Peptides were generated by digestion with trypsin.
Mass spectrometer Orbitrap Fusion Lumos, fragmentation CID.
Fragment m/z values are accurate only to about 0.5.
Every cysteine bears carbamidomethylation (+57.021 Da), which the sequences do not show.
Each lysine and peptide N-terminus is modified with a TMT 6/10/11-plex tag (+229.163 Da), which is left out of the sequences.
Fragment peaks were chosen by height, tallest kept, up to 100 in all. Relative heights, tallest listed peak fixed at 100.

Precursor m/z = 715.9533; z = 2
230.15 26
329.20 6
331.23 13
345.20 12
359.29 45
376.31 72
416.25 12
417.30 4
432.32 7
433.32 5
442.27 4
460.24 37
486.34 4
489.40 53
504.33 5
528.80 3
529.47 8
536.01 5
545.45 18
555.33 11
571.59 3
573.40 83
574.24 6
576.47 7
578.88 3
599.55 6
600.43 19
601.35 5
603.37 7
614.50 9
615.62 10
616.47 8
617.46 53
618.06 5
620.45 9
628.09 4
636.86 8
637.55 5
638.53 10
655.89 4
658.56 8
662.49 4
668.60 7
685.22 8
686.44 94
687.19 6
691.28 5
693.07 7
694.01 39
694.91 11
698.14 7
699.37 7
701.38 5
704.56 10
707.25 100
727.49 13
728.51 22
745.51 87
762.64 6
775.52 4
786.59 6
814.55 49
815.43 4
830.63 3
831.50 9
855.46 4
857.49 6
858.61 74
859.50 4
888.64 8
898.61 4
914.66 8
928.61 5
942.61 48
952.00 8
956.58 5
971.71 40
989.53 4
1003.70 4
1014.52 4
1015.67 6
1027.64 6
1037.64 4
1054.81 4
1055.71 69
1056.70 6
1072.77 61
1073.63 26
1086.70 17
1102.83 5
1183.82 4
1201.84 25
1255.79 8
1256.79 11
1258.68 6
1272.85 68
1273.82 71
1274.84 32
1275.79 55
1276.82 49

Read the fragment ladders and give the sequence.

The precursor at m/z 715.9533 with charge 2+ has a neutral mass of 1429.892 Da.

y series read C-terminus first; origin at water plus a proton (19.018):
y1 376.31: +357.29 = K(+229.16)
y2 489.40: +113.09 = L/I
y3 617.46: +128.06 = Q
y4 745.51: +128.05 = Q
y5 858.61: +113.10 = L/I
y6 971.71: +113.10 = L/I
y7 1072.77: +101.06 = T
MH+ minus the last y ion: 358.13 = E with the terminal +229.16

The b ladder begins at 1.007 (a proton) and is read from the N-terminus:
b1 359.29: +358.28 = E with the terminal +229.16
b2 460.24: +100.95 = T
b3 573.40: +113.16 = L/I
b4 686.44: +113.04 = L/I
b5 814.55: +128.11 = Q
b6 942.61: +128.06 = Q
b7 1055.71: +113.10 = L/I
Remaining mass between the last b ion and MH+ - H2O: 357.18 = K(+229.16)

Match = ETLIQQLK, mass (calc.) = 1429.891 Da. Telling L from I takes more than these masses.

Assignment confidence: high
Competing matches: ETLIQQIK - very low
Matched peaks for the first candidate: a1 = 331.23 | b1 = 359.29 | y1 = 376.31 | a2 = 432.32 | b2-H2O = 442.27 | b2 = 460.24 | y6²⁺ = 486.34 | y2 = 489.40 | a3 = 545.45 | b3-H2O = 555.33 | b3 = 573.40 | b3+i = 574.24 | y3-H2O = 599.55 | y3-NH3 = 600.43 | y3-NH3+i = 601.35 | y3 = 617.46 | b4 = 686.44 | p-H2O²⁺ = 707.25 | y4-H2O = 727.49 | y4-NH3 = 728.51 | y4 = 745.51 | a5 = 786.59 | b5 = 814.55 | b5+i = 815.43 | y5 = 858.61 | y5+i = 859.50 | b6 = 942.61 | y6 = 971.71 | a7 = 1027.64 | b7-H2O = 1037.64 | y7-H2O = 1054.81 | b7 = 1055.71 | b7+i = 1056.70 | y7 = 1072.77 | y7+i = 1073.63